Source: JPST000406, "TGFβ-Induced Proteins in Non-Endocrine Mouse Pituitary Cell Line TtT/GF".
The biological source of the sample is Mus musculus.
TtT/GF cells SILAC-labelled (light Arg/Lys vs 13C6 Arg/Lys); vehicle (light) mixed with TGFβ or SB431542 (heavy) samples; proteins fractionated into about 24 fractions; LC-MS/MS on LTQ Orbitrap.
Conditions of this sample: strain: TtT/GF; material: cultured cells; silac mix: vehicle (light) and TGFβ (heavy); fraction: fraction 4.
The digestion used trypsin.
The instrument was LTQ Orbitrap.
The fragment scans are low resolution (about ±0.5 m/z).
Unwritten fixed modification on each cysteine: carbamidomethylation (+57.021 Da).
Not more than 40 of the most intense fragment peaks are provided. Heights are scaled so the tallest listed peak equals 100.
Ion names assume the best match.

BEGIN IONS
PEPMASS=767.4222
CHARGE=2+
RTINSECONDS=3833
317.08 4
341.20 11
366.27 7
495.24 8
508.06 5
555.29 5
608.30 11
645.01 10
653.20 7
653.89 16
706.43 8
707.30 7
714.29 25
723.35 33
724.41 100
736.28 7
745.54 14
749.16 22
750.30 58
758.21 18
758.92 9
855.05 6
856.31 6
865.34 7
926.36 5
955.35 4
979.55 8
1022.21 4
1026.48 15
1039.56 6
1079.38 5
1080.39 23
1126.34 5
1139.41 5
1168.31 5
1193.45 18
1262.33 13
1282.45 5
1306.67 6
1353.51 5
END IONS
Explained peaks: {"366.27": "y3+", "495.24": "y4+", "608.30": "y5+", "736.28": "y6+", "865.34": "y7+", "979.55": "y8+", "1080.39": "y9+", "1193.45": "y10+", "1306.67": "y11+", "653.89": "y11++", "341.20": "b3+", "555.29": "b5+", "926.36": "b8+", "1039.56": "b9+", "1282.45": "b11+", "1353.51": "b12+", "645.01": "y11-H2O++", "758.21": "prec-H2O++"}
Proposed peptide: NILLTNEQLENAR(+6.02) (prob. 99%)
Calculated mass: 1532.8254 Da
Share of listed intensity explained: 33%
Organism: Mus musculus
Residues whose order the peaks leave open: N1-I2